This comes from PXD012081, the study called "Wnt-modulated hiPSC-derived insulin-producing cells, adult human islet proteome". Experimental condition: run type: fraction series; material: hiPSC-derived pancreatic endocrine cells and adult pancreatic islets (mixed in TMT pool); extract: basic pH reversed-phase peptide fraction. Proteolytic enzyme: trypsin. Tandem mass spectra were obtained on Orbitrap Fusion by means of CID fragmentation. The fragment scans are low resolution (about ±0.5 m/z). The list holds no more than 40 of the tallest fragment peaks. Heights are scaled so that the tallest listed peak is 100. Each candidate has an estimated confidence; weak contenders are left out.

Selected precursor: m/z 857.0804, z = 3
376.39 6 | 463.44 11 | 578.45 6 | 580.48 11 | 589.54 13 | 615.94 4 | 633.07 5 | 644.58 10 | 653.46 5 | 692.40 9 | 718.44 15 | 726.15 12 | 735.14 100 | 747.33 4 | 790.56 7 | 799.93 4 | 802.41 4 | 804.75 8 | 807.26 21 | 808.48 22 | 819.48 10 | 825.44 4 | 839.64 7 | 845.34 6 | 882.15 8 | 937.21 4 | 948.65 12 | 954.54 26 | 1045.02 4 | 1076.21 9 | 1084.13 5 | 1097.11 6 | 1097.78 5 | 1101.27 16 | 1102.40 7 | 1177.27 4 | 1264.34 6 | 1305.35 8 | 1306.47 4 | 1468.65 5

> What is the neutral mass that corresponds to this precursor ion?
The calculation (m/z − 1.00728) × 3 returns 2568.219 Da.

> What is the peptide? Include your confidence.
(tmt)-QSC(cam)ITEQTQYFFDNDSK(tmt)
Match confidence: 99%

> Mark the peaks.
376.39 is y1 | 463.44 is y2 | 578.45 is y3 | 580.48 is b8-18^2 | 589.54 is b8^2 | 633.07 is y8^2 | 644.58 is b9-18^2 | 653.46 is b9^2 | 692.40 is y4 | 718.44 is b4 | 726.15 is b10-18^2 | 735.14 is b10^2 | 747.33 is y10^2 | 790.56 is y5-17 | 807.26 is y5 | 808.48 is b11^2 | 819.48 is b5 | 882.15 is b12^2 | 948.65 is b6 | 954.54 is y6 | 1045.02 is b15-18^2 | 1468.65 is b10

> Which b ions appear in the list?
b4, b5, b6, b8, b9, b10, b11 and b12.

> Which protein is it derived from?
Voltage-dependent calcium channel subunit alpha-2/delta-1 (CACNA2D1, P54289), residues 972 to 988.

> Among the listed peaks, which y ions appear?
y1, y2, y3, y4, y5, y6, y8 and y10.